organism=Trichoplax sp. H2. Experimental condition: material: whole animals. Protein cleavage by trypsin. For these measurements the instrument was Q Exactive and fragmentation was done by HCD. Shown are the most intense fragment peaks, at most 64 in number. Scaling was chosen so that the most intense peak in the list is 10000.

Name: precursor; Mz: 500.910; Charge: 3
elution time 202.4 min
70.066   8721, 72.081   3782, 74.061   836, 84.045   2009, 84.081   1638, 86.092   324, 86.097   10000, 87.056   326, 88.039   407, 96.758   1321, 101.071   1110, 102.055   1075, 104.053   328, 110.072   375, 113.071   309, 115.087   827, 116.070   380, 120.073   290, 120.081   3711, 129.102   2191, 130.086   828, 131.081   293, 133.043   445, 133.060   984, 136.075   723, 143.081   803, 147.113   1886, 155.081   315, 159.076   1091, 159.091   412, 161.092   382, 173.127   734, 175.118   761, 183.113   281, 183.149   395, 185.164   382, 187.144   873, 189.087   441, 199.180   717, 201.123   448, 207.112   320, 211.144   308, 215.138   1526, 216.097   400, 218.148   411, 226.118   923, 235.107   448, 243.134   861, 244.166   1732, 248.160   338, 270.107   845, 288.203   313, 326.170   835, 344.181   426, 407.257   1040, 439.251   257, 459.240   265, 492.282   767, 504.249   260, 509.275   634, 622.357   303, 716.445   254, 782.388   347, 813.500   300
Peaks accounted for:
* 70.07 = imm(P)
* 74.06 = y1^2
* 84.05 = imm(Q-NH3)
* 84.08 = imm(K-NH3)
* 86.10 = imm(L/I)
* 87.06 = imm(N)
* 101.07 = imm(Q)
* 116.07 = y2-NH3^2
* 120.08 = imm(F)
* 129.10 = y1-H2O
* 130.09 = y1-NH3
* 131.08 = a2
* 133.04 = imm(C(cam))
* 147.11 = y1
* 159.08 = b2
* 207.11 = internal-SF-CO
* 216.10 = internal-NT
* 226.12 = internal-PQ
* 235.11 = internal-SF
* 248.16 = y2
* 504.25 = y8^2
* 509.28 = y4
* 622.36 = y5
* 782.39 = y6
Putative peptide: ASSFTPQC(+57.02)LFNTK
P(correct): 99%
Runners-up: n/a
Modified residues: carbamidomethylation on C8 | Chemical formula: C66H101N17O21S | Calculated mass: 1499.7079 Da | Share of listed intensity explained: 59% | Cleavages seen: 7 of 12 | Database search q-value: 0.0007 | Protein: FZ domain-containing protein (TRIADDRAFT_61336, B3SAP9) | Stretches of unproven order: A1-S2, S3-T5, P6-Q7, F10-N11